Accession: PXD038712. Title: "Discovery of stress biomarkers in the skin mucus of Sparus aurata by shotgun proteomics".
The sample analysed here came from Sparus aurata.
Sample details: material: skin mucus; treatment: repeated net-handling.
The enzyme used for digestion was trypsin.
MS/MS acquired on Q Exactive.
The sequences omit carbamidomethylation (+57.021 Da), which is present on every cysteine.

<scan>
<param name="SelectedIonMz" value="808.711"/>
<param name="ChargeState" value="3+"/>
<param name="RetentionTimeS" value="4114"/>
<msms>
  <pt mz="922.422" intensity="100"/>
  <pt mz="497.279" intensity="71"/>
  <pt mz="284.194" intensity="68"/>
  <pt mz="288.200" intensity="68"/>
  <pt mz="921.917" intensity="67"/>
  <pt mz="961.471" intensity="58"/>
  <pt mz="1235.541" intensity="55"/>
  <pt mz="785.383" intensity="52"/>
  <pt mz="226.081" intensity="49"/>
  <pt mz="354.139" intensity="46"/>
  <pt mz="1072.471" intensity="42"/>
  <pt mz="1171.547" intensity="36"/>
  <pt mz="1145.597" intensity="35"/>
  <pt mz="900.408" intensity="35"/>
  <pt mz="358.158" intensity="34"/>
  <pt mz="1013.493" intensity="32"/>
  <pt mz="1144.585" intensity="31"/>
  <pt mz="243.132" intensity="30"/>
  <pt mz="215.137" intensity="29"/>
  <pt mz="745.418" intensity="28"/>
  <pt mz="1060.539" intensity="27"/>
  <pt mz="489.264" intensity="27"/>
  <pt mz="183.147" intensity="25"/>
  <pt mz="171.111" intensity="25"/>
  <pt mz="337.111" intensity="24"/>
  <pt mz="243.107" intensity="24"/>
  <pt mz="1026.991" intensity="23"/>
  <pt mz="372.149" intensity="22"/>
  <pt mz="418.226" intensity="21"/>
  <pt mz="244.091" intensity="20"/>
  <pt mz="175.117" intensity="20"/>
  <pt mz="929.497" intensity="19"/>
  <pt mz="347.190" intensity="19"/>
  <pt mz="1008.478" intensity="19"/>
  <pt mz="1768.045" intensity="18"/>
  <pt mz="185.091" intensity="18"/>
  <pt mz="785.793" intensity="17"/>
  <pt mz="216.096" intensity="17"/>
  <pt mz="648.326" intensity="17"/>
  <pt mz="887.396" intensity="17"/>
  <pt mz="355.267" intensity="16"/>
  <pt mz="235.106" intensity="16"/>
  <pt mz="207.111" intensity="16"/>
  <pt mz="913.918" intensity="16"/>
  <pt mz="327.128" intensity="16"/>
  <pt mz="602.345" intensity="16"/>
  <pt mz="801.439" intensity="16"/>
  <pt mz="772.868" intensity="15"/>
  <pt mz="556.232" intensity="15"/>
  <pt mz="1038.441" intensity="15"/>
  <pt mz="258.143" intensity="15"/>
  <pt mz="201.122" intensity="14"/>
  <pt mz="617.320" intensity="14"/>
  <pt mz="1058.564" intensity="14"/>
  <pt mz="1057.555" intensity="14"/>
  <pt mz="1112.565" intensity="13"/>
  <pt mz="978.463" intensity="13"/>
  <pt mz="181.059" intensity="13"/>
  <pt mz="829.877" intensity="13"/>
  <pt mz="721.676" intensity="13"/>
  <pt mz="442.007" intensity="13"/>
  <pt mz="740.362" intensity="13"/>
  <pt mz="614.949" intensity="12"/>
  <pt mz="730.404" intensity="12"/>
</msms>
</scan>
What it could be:
1) ENQPLPSDSENTVIDHGTSDLR	0.99
Mods: none
Formula: C99H158N30O41
Calculated monoisotopic mass: 2423.1201 Da
Explained intensity: 35%
Bond coverage: 12 of 21
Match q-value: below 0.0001
Source protein: Msx2-interacting protein (SPEN, A0A671YPP0)
Protein positions: 2391-2412
Protein's organism: Sparus aurata
Precursor neutral mass: 2423.111 Da
Matched peaks: y1 = 175.117 | a2 = 216.096 | b2-H2O = 226.081 | b2 = 244.091 | y2 = 288.200 | b3-H2O = 354.139 | b3 = 372.149 | y6 = 648.326 | y7 = 785.383 | y15++ = 829.877 | y8 = 900.408 | y17++ = 921.917 | y17++ M+1 = 922.422 | y18++ = 978.463 | y9 = 1013.493 | y19++ = 1026.991 | y10 = 1112.565
Likely also present: IEDLSQQAQLAAAEK (2+), giving b2 = 243.132 | y3 = 347.190 | b3 = 358.158 | y4 = 418.226 | y5 = 489.264 | y6 = 602.345 | y7 = 730.404 | y8 = 801.439 | y9 = 929.497 | y10 = 1057.555 | y11 = 1144.585